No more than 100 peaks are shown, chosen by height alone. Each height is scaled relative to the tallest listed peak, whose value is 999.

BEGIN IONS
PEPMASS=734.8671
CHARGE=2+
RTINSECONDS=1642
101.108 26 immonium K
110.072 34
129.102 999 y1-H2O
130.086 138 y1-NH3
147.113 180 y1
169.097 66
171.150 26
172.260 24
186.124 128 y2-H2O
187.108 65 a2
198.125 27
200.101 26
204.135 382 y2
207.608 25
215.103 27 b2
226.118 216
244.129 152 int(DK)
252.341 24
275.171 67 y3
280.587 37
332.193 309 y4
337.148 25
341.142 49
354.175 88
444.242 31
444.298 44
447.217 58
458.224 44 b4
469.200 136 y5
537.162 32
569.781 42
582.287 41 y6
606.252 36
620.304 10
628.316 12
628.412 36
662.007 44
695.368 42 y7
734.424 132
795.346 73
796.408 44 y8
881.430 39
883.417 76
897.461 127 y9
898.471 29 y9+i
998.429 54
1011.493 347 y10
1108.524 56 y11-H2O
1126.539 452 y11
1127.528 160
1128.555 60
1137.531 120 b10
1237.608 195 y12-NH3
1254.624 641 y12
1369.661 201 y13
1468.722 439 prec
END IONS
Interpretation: VDKDNTTIIDGAGK plus a sodium ion in place of a proton (+21.982 Da), site not determined
Match probability: 90%
Other possibilities: none found
Measured neutral mass: 1467.720 Da

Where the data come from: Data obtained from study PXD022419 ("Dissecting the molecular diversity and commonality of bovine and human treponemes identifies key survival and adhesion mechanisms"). Sample conditions: material: cell pellet. Digestion enzyme: trypsin. These spectra were measured on Q Exactive.